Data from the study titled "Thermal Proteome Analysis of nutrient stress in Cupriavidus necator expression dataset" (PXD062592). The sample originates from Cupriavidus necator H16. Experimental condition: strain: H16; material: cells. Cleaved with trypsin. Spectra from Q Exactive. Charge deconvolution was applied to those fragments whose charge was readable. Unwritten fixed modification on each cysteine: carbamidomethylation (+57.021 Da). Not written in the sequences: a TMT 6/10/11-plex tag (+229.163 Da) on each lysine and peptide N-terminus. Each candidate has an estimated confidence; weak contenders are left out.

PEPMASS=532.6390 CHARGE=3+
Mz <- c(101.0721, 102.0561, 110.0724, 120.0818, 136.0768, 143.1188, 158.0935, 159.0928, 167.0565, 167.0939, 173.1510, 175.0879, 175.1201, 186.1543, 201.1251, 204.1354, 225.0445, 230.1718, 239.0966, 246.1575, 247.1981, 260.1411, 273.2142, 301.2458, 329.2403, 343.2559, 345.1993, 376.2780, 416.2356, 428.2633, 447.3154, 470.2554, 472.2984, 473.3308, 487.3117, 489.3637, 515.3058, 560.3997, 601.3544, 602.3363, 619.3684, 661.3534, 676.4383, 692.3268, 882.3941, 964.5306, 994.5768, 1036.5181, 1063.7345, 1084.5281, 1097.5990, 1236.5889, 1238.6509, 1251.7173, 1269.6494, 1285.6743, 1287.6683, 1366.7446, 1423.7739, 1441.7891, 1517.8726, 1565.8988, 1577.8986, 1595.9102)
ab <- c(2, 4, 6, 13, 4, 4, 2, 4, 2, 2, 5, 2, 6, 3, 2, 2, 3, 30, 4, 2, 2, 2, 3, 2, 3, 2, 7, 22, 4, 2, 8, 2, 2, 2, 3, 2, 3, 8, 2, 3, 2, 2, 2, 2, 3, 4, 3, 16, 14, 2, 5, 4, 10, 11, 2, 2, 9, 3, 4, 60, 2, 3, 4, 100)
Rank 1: DAVSPLSDLAK plus a sodium ion in place of a proton (+21.982 Da), site not determined, probability 0.90
Protein: 2-oxoglutarate dehydrogenase E1 component (odhA, Q59106) | Residues: 796-806 | Protein's organism: Cupriavidus necator | Precursor neutral mass: 1594.895 Da
Labelled peaks: [(376.2780, "y1"), (447.3154, "y2"), (560.3997, "y3"), (994.5768, "y7"), (1251.7173, "y10"), (345.1993, "b1"), (416.2356, "b2"), (515.3058, "b3"), (602.3363, "b4"), (1036.5181, "b8"), (487.3117, "a3"), (1595.9102, "parent"), (230.1718, "tag ion")]